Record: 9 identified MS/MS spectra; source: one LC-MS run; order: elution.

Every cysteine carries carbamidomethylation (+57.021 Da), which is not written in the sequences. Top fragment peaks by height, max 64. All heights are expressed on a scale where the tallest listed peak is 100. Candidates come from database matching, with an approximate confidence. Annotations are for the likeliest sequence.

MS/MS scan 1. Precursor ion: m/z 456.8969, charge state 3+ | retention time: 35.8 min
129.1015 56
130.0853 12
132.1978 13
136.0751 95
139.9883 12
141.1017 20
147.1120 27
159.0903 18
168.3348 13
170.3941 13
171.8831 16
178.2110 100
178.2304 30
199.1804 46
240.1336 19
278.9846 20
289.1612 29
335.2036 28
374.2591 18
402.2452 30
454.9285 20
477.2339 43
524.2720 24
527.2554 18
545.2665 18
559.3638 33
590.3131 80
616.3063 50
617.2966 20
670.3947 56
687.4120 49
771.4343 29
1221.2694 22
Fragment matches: y1-H2O 129.1015 | y1-NH3 130.0853 | immonium Y 136.0751 | y1 147.1120 | y4 477.2339 | b5-H2O 527.2554 | b5 545.2665 | y5 590.3131 | b6 616.3063
Proposed sequence: K(gg)GASSAYLENSK
How sure: 90%
Calculated monoisotopic mass: 1367.6681 Da | Bonds covered: 5 of 11 | Protein's organism: Homo sapiens | Precursor neutral mass: 1367.669 Da

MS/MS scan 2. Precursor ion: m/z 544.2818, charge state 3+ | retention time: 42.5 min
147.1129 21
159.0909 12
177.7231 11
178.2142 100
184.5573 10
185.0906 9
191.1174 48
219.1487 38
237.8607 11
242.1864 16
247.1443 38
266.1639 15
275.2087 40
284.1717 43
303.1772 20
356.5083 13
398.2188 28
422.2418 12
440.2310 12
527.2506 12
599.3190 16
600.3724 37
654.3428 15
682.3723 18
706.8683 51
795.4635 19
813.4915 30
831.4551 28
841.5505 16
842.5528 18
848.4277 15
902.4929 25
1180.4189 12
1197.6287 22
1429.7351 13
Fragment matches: a2 191.1174 | y2 303.1772 | y3 440.2310 | y9 2+ 599.3190 | y10-H2O 2+ 654.3428 | y4 682.3723 | y11 2+ 706.8683 | y5 795.4635 | y9 1197.6287
Proposed sequence: AFSQSSDLIK(gg)HQR
How sure: 99%
Calculated monoisotopic mass: 1629.8223 Da | Bonds covered: 6 of 12 | Protein's organism: Homo sapiens | Precursor neutral mass: 1629.824 Da

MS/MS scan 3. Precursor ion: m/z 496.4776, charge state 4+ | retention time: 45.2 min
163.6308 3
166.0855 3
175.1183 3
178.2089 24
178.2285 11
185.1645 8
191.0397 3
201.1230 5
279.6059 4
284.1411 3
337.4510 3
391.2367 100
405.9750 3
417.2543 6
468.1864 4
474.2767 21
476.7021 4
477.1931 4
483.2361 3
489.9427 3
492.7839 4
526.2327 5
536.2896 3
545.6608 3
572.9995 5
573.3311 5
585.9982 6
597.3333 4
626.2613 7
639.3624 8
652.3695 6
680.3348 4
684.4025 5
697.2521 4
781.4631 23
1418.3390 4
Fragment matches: y1 175.1183 | y6 2+ 391.2367 | y2 417.2543 | y3 474.2767 | y6 781.4631
Proposed sequence: (pyro)-QDDM(ox)TSFYNTPPLGK(gg)R
How sure: 90%
Calculated monoisotopic mass: 1981.8840 Da | Bonds covered: 4 of 15 | Protein's organism: Homo sapiens | Precursor neutral mass: 1981.881 Da

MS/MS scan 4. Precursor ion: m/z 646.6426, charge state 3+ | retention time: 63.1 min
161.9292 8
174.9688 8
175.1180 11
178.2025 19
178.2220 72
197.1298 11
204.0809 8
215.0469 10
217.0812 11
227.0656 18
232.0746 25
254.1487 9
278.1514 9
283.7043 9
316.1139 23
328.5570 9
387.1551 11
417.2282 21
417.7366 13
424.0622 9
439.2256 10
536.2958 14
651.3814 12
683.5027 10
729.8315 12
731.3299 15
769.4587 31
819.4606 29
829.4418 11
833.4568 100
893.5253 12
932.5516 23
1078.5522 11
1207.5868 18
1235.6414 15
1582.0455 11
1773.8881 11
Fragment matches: a2 204.0809 | b2 232.0746 | y6 2+ 417.2282 | y3 536.2958 | b7 731.3299 | y6-CH4SO 769.4587 | y6 833.4568 | y8 1078.5522 | y9 1207.5868
Proposed sequence: ACLDTAVENMPSLK(gg)M(ox)K
How sure: 85%
Close rivals: ACLDTAVENMPSLKM(ox)K(gg), probability 5%
These differ only in where the modification sits.
Calculated monoisotopic mass: 1936.9057 Da | Bonds covered: 5 of 15 | Protein's organism: Homo sapiens | Precursor neutral mass: 1936.906 Da

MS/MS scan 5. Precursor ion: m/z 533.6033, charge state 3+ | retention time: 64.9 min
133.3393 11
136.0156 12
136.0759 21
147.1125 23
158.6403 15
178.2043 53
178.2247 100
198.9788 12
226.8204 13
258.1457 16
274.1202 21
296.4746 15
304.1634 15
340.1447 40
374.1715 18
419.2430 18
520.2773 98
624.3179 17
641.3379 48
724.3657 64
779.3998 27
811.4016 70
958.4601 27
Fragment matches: y1 147.1125 | y2-H2O 258.1457 | int. PFE 374.1715 | y4 520.2773 | b5-NH3 624.3179 | b5 641.3379 | y6 724.3657 | y7 811.4016 | y8 958.4601
Proposed sequence: K(gg)NVGQFSGFPFEK
How sure: 90%
Calculated monoisotopic mass: 1597.7889 Da | Bonds covered: 5 of 12 | Protein's organism: Homo sapiens | Precursor neutral mass: 1597.788 Da

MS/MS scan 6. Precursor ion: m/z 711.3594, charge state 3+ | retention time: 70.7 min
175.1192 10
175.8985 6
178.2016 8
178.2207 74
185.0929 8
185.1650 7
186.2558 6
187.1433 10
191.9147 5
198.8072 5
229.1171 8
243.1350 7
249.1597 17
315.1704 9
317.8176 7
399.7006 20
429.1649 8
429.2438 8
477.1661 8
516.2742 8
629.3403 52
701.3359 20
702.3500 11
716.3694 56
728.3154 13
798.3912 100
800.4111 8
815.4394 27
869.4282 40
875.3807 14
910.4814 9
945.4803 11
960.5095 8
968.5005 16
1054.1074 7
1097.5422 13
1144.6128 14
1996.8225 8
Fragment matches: y1 175.1192 | a2 185.0929 | y7 2+ 315.1704 | b4 429.1649 | int. SK(gg)V 429.2438 | y7 629.3403 | y8 716.3694 | b7 728.3154 | y9 815.4394 | b8 875.3807 | y18 2+ 960.5095 | y11 1144.6128
Proposed sequence: DPTDEGIFISK(gg)VSPTGAAGR
How sure: 90%
Calculated monoisotopic mass: 2131.0546 Da | Bonds covered: 9 of 19 | Protein's organism: Homo sapiens | Precursor neutral mass: 2131.056 Da

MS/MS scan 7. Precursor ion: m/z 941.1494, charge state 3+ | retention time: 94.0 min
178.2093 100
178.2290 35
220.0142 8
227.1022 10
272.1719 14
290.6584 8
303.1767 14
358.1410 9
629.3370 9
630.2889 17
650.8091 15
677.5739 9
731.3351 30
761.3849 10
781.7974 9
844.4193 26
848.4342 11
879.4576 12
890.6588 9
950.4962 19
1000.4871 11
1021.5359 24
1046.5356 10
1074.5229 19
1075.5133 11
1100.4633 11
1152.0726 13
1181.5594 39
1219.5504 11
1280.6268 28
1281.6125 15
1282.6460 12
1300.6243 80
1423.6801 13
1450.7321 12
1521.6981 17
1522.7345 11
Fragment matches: b5 761.3849 | y7 879.4576 | y8 950.4962 | y9 1021.5359 | y21 2+ 1152.0726 | y10 1181.5594 | y11 1280.6268 | y13 1450.7321
Proposed sequence: YQNLK(gg)PIGSGAQGIVCAAYDAILER
How sure: 90%
Calculated monoisotopic mass: 2820.4229 Da | Bonds covered: 8 of 24 | Protein's organism: Homo sapiens | Precursor neutral mass: 2820.426 Da

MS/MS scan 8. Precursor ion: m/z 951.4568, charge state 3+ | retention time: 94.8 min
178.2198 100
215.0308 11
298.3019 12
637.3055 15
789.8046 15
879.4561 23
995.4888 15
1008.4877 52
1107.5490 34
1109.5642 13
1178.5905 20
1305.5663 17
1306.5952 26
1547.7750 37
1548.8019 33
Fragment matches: y4 637.3055 | y6 1008.4877 | y7 1107.5490 | y18 2+ 1178.5905 | b11 1305.5663 | y11 1547.7750
Proposed sequence: ADYFNMPVHMVPTELVEK(gg)EFWR
How sure: 90%
Calculated monoisotopic mass: 2851.3462 Da | Bonds covered: 5 of 21 | Protein's organism: Homo sapiens | Precursor neutral mass: 2851.349 Da

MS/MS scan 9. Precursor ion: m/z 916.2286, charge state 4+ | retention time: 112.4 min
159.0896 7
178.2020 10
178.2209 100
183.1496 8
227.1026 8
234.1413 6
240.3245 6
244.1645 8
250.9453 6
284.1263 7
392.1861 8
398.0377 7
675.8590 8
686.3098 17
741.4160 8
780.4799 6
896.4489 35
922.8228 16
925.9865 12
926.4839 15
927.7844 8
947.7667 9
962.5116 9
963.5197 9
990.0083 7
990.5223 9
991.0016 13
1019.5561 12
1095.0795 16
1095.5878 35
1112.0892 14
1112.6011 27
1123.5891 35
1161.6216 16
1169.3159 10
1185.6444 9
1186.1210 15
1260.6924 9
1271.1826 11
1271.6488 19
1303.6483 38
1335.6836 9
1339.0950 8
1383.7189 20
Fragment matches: immonium W 159.0896 | y2 234.1413 | int. PEG 284.1263 | b7 2+ 392.1861 | b6 686.3098 | b8 896.4489 | y24 3+ 922.8228 | b16 2+ 926.4839 | y17 2+ 962.5116 | y19 2+ 1112.0892 | b20 2+ 1123.5891 | y20 2+ 1185.6444 | y11 1303.6483 | y24 2+ 1383.7189
Proposed sequence: AK(gg)GGEEPLPEGLFWLLVTGHIPTEEQVSWLSK
How sure: 90%
Calculated monoisotopic mass: 3660.8828 Da | Bonds covered: 10 of 31 | Protein's organism: Homo sapiens | Precursor neutral mass: 3660.885 Da

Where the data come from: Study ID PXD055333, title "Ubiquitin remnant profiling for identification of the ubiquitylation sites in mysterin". Organism: Homo sapiens. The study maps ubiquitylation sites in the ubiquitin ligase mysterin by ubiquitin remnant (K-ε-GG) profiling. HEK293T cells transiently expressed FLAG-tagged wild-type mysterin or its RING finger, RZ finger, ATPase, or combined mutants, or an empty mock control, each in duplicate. HEK293T lysates trypsin-digested; K-ε-GG ubiquitin remnant peptides enriched (PTMScan kit); EASY-nLC 1200 C18 120-min gradient; Orbitrap Fusion Lumos DDA, HCD 30%. The sample: strain: HEK293T; material: cells; genotype: mysterin RING finger mutant (H4014N) overexpression; extract: K-ε-GG ubiquitin remnant peptide enrichment. Protease used: trypsin. These are HCD spectra acquired on Orbitrap Fusion Lumos.